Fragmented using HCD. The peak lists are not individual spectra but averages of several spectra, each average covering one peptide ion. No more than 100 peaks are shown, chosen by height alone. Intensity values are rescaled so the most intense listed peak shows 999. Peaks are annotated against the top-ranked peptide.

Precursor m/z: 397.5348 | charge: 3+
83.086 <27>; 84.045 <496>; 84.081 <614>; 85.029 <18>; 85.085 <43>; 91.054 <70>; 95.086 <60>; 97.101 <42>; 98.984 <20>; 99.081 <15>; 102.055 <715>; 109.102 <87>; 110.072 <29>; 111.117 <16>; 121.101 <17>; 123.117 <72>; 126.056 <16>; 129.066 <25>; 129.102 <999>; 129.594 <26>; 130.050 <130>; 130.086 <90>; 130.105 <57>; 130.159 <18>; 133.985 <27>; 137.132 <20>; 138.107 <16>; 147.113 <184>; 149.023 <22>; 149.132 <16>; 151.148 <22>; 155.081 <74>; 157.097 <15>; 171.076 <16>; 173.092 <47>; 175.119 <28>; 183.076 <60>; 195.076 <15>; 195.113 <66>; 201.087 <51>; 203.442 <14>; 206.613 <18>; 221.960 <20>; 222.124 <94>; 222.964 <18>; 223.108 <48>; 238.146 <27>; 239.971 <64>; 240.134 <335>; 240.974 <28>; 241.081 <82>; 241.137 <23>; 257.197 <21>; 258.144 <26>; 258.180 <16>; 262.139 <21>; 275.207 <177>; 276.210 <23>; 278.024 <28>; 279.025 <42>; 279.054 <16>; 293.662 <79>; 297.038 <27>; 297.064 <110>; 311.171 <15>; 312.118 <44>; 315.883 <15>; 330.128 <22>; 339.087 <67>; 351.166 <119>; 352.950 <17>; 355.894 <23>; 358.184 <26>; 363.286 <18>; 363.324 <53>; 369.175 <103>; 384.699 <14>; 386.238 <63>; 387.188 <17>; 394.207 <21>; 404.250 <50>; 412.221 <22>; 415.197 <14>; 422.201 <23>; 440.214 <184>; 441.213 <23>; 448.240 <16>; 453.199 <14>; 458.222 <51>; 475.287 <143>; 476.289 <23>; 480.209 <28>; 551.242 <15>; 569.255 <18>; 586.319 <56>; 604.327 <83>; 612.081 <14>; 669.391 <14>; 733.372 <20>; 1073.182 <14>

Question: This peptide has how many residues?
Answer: Length: 10 residues.

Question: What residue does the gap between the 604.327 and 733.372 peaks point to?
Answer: A residue mass of 129.043, that of glutamate (E), matches the observed gap of 129.045.

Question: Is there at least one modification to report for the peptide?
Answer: None to report.

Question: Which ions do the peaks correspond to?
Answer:
y1 +K: 147.113
y2 +K: 275.207
y2++: 138.107
y3 +E: 404.250
y4 +A: 475.287
y4++: 238.146
y5 +E: 604.327
y6 +E: 733.372
b2 +EK: 258.144
b3 +E: 387.188
b4 +A: 458.222
y1-H2O: 129.102
y1-NH3: 130.086
y2-H2O: 257.197
y2-NH3: 258.180
y2-NH3++: 129.594
y3-H2O: 386.238
y5-H2O: 586.319
y5-H2O++: 293.662
y6-H2O++: 358.184
b2-H2O: 240.134
b3-H2O: 369.175
b4-H2O: 440.214
b5-H2O: 569.255
a1: 102.055
int(EAE-H2O): 312.118
int(EAE): 330.128
immonium E-H2O: 84.045
immonium K-NH3: 84.081
immonium K-NH3 M+1: 85.085
b2-H2O M+1: 241.137
y2 M+1: 276.210
b4-H2O M+1: 441.213
y4 M+1: 476.289

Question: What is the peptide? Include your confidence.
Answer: EKEAEEAEKK (0.99)

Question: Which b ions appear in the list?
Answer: b2, b3 and b4.

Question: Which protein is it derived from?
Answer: RWD domain-containing protein 1 (Rwdd1, Q9CQK7), residues 130 to 139.